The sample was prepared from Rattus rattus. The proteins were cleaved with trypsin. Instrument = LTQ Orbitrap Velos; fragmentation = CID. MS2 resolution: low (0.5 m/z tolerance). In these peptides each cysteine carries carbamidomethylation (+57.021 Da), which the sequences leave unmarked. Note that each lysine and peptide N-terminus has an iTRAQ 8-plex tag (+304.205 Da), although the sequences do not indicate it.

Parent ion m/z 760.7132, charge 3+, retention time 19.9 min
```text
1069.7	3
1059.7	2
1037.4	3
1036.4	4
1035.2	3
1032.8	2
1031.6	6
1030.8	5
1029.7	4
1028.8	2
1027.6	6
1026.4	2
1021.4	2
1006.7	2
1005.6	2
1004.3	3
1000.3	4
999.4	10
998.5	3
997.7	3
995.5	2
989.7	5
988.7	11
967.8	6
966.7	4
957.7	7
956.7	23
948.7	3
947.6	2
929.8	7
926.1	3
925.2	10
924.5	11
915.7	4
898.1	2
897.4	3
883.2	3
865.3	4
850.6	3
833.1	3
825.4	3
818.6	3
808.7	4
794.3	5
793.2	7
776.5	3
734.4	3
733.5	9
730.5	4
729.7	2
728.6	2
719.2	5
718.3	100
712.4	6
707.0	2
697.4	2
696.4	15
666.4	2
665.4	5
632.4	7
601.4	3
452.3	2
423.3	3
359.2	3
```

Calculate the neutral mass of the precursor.
A neutral mass of 2279.118 Da follows from (m/z − 1.00728) × 3.

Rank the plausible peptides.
{"M[+15.9949]EDETQKELETM[+15.9949]R": "99%"}

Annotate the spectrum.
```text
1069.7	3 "n/a"
1059.7	2 "n/a"
1037.4	3 "n/a"
1036.4	4 "n/a"
1035.2	3 "n/a"
1032.8	2 "n/a"
1031.6	6 "n/a"
1030.8	5 "n/a"
1029.7	4 "n/a"
1028.8	2 "n/a"
1027.6	6 "n/a"
1026.4	2 "n/a"
1021.4	2 "n/a"
1006.7	2 "n/a"
1005.6	2 "n/a"
1004.3	3 "n/a"
1000.3	4 "n/a"
999.4	10 "n/a"
998.5	3 "n/a"
997.7	3 "n/a"
995.5	2 "n/a"
989.7	5 "n/a"
988.7	11 "n/a"
967.8	6 "n/a"
966.7	4 "n/a"
957.7	7 "n/a"
956.7	23 "n/a"
948.7	3 "n/a"
947.6	2 "n/a"
929.8	7 "n/a"
926.1	3 "n/a"
925.2	10 "n/a"
924.5	11 "n/a"
915.7	4 "n/a"
898.1	2 "n/a"
897.4	3 "n/a"
883.2	3 "n/a"
865.3	4 "n/a"
850.6	3 "y11++"
833.1	3 "n/a"
825.4	3 "b4+"
818.6	3 "n/a"
808.7	4 "n/a"
794.3	5 "n/a"
793.2	7 "n/a"
776.5	3 "n/a"
734.4	3 "n/a"
733.5	9 "n/a"
730.5	4 "n/a"
729.7	2 "n/a"
728.6	2 "n/a"
719.2	5 "n/a"
718.3	100 "n/a"
712.4	6 "n/a"
707.0	2 "n/a"
697.4	2 "b3+ 13C"
696.4	15 "b3+"
666.4	2 "y5+ 13C"
665.4	5 "y5+"
632.4	7 "n/a"
601.4	3 "n/a"
452.3	2 "b1+"
423.3	3 "y3+"
359.2	3 "n/a"
```

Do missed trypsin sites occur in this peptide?
1 missed: after K7.

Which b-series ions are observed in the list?
b1, b3 and b4.

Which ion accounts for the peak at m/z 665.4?
Peak m/z 665.4 -> y5+: the last 5 residues (LETMR), charge 1+.